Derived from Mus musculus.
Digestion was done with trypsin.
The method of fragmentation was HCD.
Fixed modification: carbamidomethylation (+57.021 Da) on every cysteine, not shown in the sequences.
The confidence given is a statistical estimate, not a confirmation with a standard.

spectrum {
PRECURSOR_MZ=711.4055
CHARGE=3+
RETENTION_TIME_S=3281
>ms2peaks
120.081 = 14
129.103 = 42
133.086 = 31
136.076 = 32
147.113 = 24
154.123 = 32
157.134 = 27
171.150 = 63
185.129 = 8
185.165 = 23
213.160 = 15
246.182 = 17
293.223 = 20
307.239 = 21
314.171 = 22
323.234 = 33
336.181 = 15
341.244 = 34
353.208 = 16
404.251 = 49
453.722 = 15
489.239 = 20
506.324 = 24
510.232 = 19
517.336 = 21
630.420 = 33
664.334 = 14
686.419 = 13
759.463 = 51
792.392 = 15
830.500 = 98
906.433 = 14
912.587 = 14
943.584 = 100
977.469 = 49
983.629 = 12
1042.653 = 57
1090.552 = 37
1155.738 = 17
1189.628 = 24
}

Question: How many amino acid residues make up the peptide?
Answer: The peptide has 20 residues.

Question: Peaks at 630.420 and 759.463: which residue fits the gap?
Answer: Delta = 129.043; match: glutamate (E) (residue mass 129.043).

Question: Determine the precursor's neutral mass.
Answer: 2131.195 Da, where the mass equals 3 times (m/z − 1.00728).

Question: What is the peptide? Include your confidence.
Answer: {"YKGESVQNALVLAELLSAVK": "confident, 99%"}

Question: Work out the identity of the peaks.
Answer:
y(1)-H2O	129.103
immonium Y	136.076
y(1)	147.113
int. AL-CO	157.134
int. AL	185.129
int. LV-CO	185.165
int. LV	213.160
y(2)	246.182
int. LAE	314.171
y(4)	404.251
b(8)^2	453.722
b(9)^2	489.239
y(5)	517.336
y(6)	630.420
b(6)	664.334
y(7)	759.463
b(7)	792.392
y(8)	830.500
b(8)	906.433
y(9)	943.584
b(9)	977.469
y(10)	1042.653
b(10)	1090.552
y(11)	1155.738
b(11)	1189.628

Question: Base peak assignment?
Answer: That's y(9) at m/z 943.584, in other words the last 9 residues (LAELLSAVK), charge 1+.

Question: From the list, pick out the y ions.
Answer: y1, y2, y4, y5, y6, y7, y8, y9, y10 and y11.

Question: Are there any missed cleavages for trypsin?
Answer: missed=1; after K2.